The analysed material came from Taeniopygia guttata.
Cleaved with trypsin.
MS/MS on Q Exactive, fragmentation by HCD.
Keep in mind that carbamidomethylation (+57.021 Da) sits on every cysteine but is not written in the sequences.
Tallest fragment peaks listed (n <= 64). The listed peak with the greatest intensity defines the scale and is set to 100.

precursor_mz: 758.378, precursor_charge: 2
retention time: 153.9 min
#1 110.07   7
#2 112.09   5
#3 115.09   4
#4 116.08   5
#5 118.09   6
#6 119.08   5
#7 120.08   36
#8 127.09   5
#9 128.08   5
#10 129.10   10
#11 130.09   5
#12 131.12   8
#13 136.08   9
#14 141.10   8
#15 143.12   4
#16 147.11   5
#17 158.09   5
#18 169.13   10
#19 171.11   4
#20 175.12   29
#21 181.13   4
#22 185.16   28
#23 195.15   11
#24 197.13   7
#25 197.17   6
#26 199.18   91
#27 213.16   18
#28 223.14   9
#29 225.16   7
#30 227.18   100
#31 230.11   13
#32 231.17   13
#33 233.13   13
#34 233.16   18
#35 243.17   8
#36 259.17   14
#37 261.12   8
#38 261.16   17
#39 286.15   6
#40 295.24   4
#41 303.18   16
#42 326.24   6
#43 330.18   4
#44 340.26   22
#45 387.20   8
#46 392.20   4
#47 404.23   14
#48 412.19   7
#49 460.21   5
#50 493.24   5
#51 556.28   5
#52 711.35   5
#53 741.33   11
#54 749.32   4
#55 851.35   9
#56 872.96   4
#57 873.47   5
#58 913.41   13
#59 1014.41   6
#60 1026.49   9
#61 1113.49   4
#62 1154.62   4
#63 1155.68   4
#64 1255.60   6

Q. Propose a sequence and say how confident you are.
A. FLTQLSDFATMNK (secure)

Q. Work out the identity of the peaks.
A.
  120.08 imm F
  129.10 y1-H2O
  130.09 y1-NH3
  147.11 y1
  233.16 a2
  261.16 b2
  392.20 y3
  493.24 y4
  711.35 y6
  913.41 y8
  1026.49 y9
  1255.60 b11